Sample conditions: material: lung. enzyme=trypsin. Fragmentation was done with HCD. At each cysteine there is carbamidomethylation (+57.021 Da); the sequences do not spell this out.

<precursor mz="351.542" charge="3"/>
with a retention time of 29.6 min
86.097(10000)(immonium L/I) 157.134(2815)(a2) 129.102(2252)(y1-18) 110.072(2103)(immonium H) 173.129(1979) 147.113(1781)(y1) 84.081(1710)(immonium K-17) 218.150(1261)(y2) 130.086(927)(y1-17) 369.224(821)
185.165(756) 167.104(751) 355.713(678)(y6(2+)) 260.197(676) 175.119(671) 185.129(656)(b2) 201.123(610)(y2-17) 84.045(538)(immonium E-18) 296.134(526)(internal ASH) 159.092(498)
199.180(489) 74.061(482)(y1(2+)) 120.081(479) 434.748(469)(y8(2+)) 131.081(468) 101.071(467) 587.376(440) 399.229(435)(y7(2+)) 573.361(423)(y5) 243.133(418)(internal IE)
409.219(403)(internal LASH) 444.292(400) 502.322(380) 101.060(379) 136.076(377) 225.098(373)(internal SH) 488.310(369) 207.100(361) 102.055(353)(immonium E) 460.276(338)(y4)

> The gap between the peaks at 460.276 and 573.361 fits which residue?
Gap 113.085: leucine or isoleucine (L/I), residue mass 113.084.

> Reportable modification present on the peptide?
No, none to report.

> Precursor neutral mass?
1051.604 Da, found by subtracting 1.00728 from the m/z and multiplying the difference by 3.

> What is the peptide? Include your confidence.
ALASHLIEAK
Reliability: 99%

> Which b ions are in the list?
b2.